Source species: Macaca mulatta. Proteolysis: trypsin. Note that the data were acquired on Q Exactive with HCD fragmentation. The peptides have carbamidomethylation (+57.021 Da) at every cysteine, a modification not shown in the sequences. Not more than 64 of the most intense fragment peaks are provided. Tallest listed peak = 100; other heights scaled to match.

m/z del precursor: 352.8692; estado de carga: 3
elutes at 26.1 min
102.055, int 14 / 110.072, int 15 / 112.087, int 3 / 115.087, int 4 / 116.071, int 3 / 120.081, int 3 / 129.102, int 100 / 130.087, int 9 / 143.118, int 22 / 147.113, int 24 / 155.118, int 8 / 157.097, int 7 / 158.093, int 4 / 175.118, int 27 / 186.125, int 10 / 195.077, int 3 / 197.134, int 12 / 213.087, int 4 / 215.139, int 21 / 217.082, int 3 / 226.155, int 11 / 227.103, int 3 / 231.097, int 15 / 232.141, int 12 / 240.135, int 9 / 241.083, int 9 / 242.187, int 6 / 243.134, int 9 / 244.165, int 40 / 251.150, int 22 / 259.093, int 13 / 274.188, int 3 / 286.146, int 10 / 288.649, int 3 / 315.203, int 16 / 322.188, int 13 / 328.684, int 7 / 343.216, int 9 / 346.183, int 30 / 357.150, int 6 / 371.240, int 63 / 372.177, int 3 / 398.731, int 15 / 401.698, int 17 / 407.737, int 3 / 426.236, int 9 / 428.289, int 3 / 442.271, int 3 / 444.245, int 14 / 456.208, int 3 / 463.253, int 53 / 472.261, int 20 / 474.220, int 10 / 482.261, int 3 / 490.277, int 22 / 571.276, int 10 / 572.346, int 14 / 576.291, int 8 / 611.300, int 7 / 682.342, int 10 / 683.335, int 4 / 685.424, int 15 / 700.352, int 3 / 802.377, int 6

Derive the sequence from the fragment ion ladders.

The precursor, m/z 352.8692 with charge state 3+, has neutral mass 1055.586 Da.

For the y series, read from the C-terminus and start from water plus a proton (19.018):
y1 147.113: +128.095 = K
y2 244.165: +97.052 = P
y3 315.203: +71.038 = A
y4 444.245: +129.042 = E
y5 572.346: +128.101 = K
y6 685.424: +113.078 = L/I
Final y -> MH+: 371.17 = a stretch that the mass alone does not identify

The b series goes from the N-terminus, and its starting value is a proton (1.007):
b2 243.134: +242.127 = a gap, perhaps E + L/I, or K + N
b3 372.177: +129.043 = E

What the steps support is (242.127 Da)ELKEAPK; they leave the rest open. Read L as L or I.

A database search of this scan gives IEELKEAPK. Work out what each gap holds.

242.127 = IE (calculated 242.127)
The whole peptide comes to 1055.586 Da, against 1055.586 measured.

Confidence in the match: almost certain
Fragment annotation:
imm(E) 102.055
y1-H2O 129.102
y1-NH3 130.087
y1 147.113
a2 215.139
y2-H2O 226.155
b2 243.134
y2 244.165
y3 315.203
y6^2 343.216
b3 372.177
y7-H2O^2 398.731
y7^2 407.737
y4-H2O 426.236
y4 444.245
y8-H2O^2 463.253
y8^2 472.261
y5 572.346
y6 685.424